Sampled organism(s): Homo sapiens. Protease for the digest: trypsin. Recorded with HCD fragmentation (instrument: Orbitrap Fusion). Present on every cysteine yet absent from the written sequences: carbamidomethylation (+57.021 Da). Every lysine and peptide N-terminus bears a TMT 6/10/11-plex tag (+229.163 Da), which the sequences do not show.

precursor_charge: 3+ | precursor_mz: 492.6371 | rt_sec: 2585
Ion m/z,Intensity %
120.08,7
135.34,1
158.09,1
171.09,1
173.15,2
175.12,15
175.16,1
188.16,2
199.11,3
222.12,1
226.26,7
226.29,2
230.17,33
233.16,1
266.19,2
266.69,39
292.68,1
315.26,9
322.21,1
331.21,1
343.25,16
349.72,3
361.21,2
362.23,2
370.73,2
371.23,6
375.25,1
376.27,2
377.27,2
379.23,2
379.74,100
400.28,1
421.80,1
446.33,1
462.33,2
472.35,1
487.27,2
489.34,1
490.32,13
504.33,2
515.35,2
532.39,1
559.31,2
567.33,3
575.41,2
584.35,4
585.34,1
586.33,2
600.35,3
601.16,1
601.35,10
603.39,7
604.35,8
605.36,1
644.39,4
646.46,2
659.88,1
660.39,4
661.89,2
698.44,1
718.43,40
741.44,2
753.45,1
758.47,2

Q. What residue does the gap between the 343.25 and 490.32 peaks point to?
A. A gap of 147.07 fits phenylalanine (F), residue mass 147.07.

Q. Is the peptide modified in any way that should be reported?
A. None.

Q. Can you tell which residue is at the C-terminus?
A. Arginine (R)

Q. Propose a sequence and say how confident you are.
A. IFLDPEKR (0.99)

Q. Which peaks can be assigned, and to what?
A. imm F = 120.08; y1-NH3+ = 158.09; y1+ = 175.12; whole tag = 230.17; y2++ = 266.69; a1+ = 315.26; y3-H2O++ = 322.21; y3++ = 331.21; b1+ = 343.25; y4-H2O++ = 370.73; y4-NH3++ = 371.23; y4++ = 379.74; a2+ = 462.33; b2+ = 490.32; y2-NH3+ = 515.35; y7++ = 567.33; a3+ = 575.41; y3-NH3+ = 644.39; b4+ = 718.43; y4-NH3+ = 741.44; y4+ = 758.47

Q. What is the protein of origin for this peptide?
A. Procollagen-lysine,2-oxoglutarate 5-dioxygenase 1 (PLOD1, Q02809), residues 186 to 193.